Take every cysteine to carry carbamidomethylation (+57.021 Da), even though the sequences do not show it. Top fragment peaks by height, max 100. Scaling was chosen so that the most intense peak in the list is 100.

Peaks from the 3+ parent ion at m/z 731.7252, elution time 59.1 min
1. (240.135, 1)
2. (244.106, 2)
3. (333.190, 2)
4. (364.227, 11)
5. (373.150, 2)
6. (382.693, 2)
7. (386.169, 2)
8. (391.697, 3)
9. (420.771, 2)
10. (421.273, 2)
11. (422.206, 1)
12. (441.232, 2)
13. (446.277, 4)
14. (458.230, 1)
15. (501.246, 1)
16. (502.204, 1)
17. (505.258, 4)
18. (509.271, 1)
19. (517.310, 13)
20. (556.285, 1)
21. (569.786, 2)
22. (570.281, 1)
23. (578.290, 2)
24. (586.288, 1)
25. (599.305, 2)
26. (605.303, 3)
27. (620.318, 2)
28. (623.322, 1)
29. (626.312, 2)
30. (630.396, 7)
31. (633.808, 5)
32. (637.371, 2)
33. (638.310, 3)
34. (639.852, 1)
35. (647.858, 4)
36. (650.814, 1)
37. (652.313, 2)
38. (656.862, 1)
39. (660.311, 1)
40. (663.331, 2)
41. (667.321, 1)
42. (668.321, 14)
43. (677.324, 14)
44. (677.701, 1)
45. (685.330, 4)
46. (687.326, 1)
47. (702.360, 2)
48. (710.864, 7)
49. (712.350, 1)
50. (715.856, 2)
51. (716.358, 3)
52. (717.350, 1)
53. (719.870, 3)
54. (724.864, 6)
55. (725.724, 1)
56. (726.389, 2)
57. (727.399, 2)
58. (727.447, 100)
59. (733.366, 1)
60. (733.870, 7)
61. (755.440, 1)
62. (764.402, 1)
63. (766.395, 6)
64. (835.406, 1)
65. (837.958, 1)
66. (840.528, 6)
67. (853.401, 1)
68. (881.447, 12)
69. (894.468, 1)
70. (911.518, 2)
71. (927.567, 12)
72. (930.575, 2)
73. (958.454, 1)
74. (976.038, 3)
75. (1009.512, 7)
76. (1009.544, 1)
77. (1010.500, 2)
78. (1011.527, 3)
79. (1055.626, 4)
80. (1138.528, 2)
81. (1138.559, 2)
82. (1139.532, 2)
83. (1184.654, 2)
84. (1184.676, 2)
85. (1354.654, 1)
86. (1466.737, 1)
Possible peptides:
1. GWEKPSPVQEQSIPIALTGR, 0.99
Explained intensity: 75% | Backbone bonds with an ion: 15 of 19 | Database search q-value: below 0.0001 | Neutral mass: 2192.154 Da | Order taken from the database: G1-W2, P5-S6, T18-R20
Fragment assignments:
244.106	b2
333.190	y3
364.227	y7++
373.150	b3
382.693	b7-H2O++
386.169	int(QEQ)
391.697	b7++
420.771	y8++
441.232	b8++
446.277	y4
501.246	b4
505.258	b9++
509.271	int(PSPVQ)
517.310	y5
569.786	b10++
630.396	y6
633.808	b11++
647.858	y12-H2O++
656.862	y12++
667.321	b6-H2O
668.321	b12-H2O++
677.324	b12++
685.330	b6
724.864	b13-H2O++
725.724	parent-H2O+++
727.447	y7
733.870	b13++
837.958	y16-H2O++
840.528	y8
881.447	b8
927.567	y9
1009.512	b9
1055.626	y10
1138.559	b10
1184.654	y11
1466.737	b13

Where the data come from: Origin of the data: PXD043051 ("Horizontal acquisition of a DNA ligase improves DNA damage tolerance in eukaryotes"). The biological source of the sample is Adineta vaga. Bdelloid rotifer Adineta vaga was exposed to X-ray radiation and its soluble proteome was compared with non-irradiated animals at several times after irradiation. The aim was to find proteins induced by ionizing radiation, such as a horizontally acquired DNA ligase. Sample details: material: whole animal soluble protein extract. Protein digestion was performed with trypsin. Instrument: timsTOF Pro.